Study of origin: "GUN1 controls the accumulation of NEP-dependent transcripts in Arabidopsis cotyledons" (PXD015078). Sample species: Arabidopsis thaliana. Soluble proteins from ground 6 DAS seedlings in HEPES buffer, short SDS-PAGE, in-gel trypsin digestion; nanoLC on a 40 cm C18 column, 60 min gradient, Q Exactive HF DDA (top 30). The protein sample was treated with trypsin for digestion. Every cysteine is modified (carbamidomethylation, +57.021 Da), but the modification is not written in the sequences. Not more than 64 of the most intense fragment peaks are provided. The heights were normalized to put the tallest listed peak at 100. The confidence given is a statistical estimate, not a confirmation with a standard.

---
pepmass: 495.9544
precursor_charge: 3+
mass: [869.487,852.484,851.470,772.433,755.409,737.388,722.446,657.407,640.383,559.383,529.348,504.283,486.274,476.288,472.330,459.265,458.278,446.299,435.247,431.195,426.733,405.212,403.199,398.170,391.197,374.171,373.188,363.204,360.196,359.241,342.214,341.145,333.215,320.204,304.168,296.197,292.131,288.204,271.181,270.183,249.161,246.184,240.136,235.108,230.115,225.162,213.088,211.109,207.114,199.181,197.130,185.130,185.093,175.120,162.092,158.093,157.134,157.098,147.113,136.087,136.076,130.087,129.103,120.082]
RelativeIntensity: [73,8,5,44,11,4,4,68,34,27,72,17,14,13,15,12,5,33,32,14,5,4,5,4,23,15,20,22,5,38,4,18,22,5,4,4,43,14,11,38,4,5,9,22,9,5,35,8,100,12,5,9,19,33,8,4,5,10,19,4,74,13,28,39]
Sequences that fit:
  SFGVLIPDQGIALR (prob. 99%)
Molecular formula: C68H112N18O19 | Monoisotopic mass: 1484.8351 Da | Precursor mass error: +4.2 ppm | Bonds covered: 12 of 13
What each peak is: immonium F 120.082, GV-CO internal 129.103, GV internal 157.098, IA-CO internal 157.134, y1-NH3 158.093, y1 175.120, PD-CO internal 185.093, IA internal 185.130, a2 207.114, PD internal 213.088, b2 235.108, GVL internal 270.183, y2-NH3 271.181, y2 288.204, b3 292.131, FGV internal 304.168, PDQ internal 341.145, y3-NH3 342.214, y3 359.241, a4 363.204, b4-H2O 373.188, b4 391.197, PDQG internal 398.170, y8-NH3(2+) 426.733, y8(2+) 435.247, y4 472.330, a5 476.288, b5-H2O 486.274, b5 504.283, y5 529.348, y6-NH3 640.383, y6 657.407, y7-NH3 755.409, y7 772.433, y8-H2O 851.470, y8 869.487